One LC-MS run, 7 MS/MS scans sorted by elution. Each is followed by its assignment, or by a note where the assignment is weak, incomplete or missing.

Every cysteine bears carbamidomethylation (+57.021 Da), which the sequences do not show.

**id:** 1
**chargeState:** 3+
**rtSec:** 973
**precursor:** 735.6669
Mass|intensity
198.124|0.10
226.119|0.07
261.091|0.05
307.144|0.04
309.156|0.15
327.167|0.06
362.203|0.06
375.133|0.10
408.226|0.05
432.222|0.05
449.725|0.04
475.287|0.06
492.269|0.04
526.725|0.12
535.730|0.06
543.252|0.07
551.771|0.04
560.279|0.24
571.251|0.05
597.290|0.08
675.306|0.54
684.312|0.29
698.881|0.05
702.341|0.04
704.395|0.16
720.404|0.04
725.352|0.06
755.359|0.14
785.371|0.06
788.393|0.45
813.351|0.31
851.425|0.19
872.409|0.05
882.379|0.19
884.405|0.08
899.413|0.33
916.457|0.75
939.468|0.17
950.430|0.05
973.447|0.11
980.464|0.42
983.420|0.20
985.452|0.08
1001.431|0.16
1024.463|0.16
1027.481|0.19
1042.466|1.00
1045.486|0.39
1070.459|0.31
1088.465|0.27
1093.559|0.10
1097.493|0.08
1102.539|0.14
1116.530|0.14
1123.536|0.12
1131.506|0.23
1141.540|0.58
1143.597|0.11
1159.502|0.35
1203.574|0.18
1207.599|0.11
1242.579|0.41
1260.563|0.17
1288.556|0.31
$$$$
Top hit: RPEWDESTSAEQLDQQER via the M+1 peak - almost certain
Elemental formula: C90H138N28O37
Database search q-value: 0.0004
Precursor neutral mass: 2203.979 Da (M+1 peak)
Explained peaks: y3 432.222, y4 560.279, y5 675.306, y6 788.393, y7 916.457, y8 1045.486, y9 1116.530, y10 1203.574, y17²⁺ 1024.463, b5 684.312, b6 813.351, b8 1001.431, b9 1088.465, b10 1159.502, b11 1288.556, y4-NH3 543.252, y7-NH3 899.413, y7-H2O²⁺ 449.725, y8-H2O 1027.481, b7-H2O 882.379, b8-H2O 983.420, b9-H2O 1070.459, b9-H2O²⁺ 535.730, b10-H2O²⁺ 571.251, a10 1131.506

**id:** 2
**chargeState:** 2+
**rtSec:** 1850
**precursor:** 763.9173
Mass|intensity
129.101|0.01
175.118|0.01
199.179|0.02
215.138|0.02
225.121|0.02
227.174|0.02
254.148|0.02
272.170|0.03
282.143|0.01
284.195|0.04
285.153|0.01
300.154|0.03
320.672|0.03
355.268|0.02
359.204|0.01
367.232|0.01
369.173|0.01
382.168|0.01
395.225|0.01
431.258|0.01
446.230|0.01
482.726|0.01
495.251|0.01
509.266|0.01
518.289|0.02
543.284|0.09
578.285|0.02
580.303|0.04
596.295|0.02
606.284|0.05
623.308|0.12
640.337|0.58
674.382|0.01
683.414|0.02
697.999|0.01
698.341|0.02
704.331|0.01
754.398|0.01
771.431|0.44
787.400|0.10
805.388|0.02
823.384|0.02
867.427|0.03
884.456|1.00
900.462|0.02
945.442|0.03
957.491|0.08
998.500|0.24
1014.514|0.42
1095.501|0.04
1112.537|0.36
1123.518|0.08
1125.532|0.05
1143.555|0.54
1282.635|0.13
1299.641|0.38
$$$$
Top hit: LLGVEGGEPGVTLER via the M+1 peak - almost certain
Elemental formula: C66H112N18O23
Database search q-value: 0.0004
Precursor neutral mass: 1525.820 Da (M+1 peak)
Explained peaks: y1 175.118, y4 518.289, y6 674.382, y7 771.431, y9 957.491, y10 1014.514, y11 1143.555, y13 1299.641, b2 227.174, b3 284.195, a2 199.179, precursor-H2O²⁺ 754.398, internal TL 215.138, internal PGV 254.148

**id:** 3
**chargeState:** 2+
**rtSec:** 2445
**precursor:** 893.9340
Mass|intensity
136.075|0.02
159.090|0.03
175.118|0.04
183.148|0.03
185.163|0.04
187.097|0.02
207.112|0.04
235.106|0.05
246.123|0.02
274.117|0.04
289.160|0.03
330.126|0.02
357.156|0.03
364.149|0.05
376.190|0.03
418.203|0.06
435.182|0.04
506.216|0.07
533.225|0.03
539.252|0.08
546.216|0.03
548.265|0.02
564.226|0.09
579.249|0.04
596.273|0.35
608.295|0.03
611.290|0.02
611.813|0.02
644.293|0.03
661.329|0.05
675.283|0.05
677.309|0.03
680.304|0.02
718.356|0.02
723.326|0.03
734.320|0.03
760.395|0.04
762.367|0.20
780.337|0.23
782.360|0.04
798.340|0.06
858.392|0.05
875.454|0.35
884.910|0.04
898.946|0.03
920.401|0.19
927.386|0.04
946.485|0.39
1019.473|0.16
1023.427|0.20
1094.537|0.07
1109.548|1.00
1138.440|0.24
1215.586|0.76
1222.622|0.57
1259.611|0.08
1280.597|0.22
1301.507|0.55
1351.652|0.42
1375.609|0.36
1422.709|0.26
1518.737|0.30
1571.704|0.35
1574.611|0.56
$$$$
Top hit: SFEAEIYALTKDEGGR via the M+1 peak - almost certain
Elemental formula: C78H120N20O28
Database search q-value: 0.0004
Precursor neutral mass: 1785.853 Da (M+1 peak)
Explained peaks: y1 175.118, y3 289.160, y4 418.203, y5 533.225, y6 661.329, y7 762.367, y8 875.454, y9 946.485, y10 1109.548, y11 1222.622, y11²⁺ 611.813, y13 1422.709, b2 235.106, b3 364.149, b4 435.182, b5 564.226, b6 677.309, y6-NH3 644.293, b5-H2O 546.216, b12-NH3 1351.652, a2 207.112, precursor-NH3²⁺ 884.910, internal EAE 330.126, immonium Y 136.075

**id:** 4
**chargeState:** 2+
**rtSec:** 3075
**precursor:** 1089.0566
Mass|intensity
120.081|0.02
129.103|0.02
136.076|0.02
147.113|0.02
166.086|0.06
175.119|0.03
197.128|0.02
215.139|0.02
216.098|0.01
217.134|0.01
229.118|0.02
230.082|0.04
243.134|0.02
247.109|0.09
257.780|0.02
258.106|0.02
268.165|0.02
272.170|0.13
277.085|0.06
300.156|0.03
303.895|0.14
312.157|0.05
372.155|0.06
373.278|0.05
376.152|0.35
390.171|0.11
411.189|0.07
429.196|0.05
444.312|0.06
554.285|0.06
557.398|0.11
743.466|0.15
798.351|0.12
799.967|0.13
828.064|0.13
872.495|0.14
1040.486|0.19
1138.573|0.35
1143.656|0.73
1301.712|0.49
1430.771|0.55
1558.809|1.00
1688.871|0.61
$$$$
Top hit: VM[Oxidation]ELEGAEGTGTLEADLALLK via the M+1 peak - almost certain
Elemental formula: C93H158N22O35S
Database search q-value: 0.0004
Precursor neutral mass: 2176.099 Da (M+1 peak)
Explained peaks: y1 147.113, y3 373.278, y4 444.312, y5 557.398, y7 743.466, y8 872.495, y11 1143.656, y13 1301.712, y14 1430.771, y16 1558.809, b2 247.109, b3 376.152, y1-H2O 129.103, internal TL-H2O 197.128, internal TL 215.139, internal GTG 216.098, internal DL 229.118, internal EL 243.134, internal EGA 258.106, internal M[Oxidation]E 277.085, internal LEG 300.156, internal ELEG 429.196

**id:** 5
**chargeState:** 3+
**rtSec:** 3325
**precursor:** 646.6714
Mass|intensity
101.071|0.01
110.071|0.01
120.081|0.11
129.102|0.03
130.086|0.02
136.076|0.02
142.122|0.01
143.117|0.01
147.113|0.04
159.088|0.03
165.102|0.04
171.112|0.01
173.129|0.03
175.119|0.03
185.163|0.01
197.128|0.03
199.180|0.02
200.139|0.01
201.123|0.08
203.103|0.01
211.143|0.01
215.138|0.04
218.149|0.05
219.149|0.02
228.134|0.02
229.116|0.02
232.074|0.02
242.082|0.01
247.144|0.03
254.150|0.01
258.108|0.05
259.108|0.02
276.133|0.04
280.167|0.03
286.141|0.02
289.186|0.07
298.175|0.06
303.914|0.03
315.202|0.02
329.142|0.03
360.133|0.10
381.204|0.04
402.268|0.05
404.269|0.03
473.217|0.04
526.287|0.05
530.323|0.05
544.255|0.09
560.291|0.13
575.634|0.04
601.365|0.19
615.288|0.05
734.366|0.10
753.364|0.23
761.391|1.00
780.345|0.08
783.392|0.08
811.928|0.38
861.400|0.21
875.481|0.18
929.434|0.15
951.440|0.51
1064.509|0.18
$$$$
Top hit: ITTVQEAADLICAQIAAK plus a sodium ion in place of a proton (+21.982 Da), site not determined - highly likely
Precursor neutral mass: 1936.992 Da
Explained peaks: y1 147.113, y2 218.149, y3 289.186, y4 402.268, y5 530.323, y6 601.365, y7 761.391, y7²⁺ 381.204, y15²⁺ 811.928, b2 215.138, b9 951.440, b10 1064.509, y1-H2O 129.102, y1-NH3 130.086, y2-H2O 200.139, y2-NH3 201.123, y14-H2O²⁺ 753.364, b2-H2O 197.128, b3-H2O 298.175, b5-NH3 526.287, internal TT 203.103, internal VQ 228.134, internal DL 229.116, internal CA 232.074, internal AAD 258.108, internal CAQ 360.133, internal ICAQ 473.217, immonium Q 101.071

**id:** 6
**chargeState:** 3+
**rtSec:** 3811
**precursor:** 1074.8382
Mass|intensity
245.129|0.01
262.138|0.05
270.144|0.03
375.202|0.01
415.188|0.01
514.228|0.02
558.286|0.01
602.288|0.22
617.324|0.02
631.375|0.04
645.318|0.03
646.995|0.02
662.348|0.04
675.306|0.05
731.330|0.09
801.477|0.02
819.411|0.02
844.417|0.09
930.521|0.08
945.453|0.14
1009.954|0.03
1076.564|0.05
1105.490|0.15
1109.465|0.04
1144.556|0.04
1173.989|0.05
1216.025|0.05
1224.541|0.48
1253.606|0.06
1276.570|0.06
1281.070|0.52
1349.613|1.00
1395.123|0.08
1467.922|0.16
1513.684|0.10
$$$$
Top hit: SSLFNLLTEQAVAAENYPFCTIEPNESR, carrying a sodium ion in place of a proton (+21.982 Da) at an undetermined site - about even
Precursor neutral mass: 3221.493 Da
Explained peaks: y5 602.288, y6 731.330, y7 844.417, y8 945.453, y9 1105.490, y11 1349.613, y11²⁺ 675.306, y17²⁺ 1009.954, y21²⁺ 1224.541, y22²⁺ 1281.070, b6 662.348, y2-NH3 245.129, y21-NH3²⁺ 1216.025, b3-H2O 270.144, b6-NH3 645.318, internal LFN 375.202

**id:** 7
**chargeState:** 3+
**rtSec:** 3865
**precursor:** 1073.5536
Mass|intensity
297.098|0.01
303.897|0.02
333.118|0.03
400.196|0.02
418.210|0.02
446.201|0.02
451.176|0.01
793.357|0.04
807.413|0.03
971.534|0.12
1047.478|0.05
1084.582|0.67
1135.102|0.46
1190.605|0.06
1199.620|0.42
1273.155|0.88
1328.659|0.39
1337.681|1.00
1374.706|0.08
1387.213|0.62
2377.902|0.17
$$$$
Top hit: GW[Dioxidation]GLVEFETPELAIQAITTLNETEVGGRR - about even
Precursor neutral mass: 3217.639 Da
Explained peaks: y18²⁺ 971.534, y20²⁺ 1084.582, y21²⁺ 1135.102, y22²⁺ 1199.620, y23²⁺ 1273.155, y24²⁺ 1337.681, y25²⁺ 1387.213, b3 333.118, b4 446.201, a4 418.210

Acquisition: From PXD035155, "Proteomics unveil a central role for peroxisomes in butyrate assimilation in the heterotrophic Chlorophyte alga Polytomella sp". Biological source: Polytomella sp. SAG 198.80. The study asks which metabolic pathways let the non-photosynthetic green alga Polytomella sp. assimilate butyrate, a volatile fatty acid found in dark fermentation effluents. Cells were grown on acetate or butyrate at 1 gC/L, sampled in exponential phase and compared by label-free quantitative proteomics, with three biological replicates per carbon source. The sample: strain: SAG 198.80; material: cells; medium: HAP medium with acetate (1 gC/L); time: exponential growth phase. The sample was digested using trypsin. The instrument in this experiment was Q Exactive HF.